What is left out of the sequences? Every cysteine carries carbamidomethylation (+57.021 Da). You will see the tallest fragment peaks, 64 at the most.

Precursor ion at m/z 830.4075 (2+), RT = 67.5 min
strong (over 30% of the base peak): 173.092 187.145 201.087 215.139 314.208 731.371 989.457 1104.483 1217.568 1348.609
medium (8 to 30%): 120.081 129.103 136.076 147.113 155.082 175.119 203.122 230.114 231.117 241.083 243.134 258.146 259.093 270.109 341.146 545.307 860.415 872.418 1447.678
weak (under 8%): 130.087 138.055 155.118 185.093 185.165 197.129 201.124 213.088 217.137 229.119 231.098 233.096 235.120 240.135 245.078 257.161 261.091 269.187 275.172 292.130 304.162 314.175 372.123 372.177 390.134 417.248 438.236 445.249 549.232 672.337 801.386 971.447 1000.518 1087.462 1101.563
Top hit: unidentified
Measured neutral mass: 1658.800 Da

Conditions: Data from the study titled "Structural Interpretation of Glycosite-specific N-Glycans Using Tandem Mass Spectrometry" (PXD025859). Sample conditions: organism: Mus musculus; material: brain; treatment: sialidase. The proteins were cleaved with trypsin. Instrument: Orbitrap Fusion Lumos (fragmentation by HCD).